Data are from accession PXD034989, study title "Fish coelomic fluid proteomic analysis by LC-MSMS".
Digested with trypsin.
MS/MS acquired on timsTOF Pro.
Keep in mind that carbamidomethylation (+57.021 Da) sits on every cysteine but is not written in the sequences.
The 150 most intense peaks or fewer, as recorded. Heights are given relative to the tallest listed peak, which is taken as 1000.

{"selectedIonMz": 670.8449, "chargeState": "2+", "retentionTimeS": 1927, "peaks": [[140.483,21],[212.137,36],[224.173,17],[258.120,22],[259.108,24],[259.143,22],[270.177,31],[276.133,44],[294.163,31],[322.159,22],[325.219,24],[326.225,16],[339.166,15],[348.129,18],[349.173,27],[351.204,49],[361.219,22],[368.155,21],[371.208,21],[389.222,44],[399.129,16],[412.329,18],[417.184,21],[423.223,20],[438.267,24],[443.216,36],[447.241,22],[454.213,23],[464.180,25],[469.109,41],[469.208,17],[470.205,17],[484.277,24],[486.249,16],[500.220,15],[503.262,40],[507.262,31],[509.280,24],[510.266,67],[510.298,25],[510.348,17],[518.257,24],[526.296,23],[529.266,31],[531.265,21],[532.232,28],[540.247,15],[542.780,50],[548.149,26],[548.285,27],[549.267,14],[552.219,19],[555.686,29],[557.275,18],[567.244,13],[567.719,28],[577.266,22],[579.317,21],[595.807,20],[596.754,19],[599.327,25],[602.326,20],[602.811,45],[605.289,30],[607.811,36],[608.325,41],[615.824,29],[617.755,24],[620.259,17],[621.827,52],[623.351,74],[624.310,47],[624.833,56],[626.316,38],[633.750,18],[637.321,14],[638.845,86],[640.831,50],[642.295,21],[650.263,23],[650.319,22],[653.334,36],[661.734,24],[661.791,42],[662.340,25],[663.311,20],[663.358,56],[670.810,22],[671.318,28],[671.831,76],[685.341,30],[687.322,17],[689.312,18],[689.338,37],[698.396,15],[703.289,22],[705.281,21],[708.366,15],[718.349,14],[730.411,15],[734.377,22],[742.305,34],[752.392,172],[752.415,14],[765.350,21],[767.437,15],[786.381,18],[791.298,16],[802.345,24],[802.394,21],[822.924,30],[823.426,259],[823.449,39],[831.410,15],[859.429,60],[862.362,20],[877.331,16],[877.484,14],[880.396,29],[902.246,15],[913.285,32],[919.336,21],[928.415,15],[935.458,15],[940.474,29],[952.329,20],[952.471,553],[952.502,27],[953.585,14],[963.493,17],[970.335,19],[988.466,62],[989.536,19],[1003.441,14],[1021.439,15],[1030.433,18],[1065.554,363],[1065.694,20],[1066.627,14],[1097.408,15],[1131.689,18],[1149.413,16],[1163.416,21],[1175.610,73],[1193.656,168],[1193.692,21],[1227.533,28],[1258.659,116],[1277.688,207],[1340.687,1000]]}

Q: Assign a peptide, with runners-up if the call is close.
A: M[+15.9949]KLEAEIATYR
Confidence: very high
Runners-up: none close

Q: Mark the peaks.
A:
* 1340.687 = precursor
* 952.471 = y8
* 1065.554 = y9
* 823.426 = y7
* 752.392 = y6
* 1193.656 = y10
* 638.845 = precursor-CH4SO++
* 623.351 = y5
* 510.266 = y4
* 389.222 = b3
* 276.133 = b2
* 212.137 = b2-CH4SO
* 443.216 = b8-NH3++
* 662.340 = precursor-NH3++
* 259.108 = b2-NH3
* 518.257 = b4
* 734.377 = y6-H2O
* 371.208 = b3-H2O
* 718.349 = b6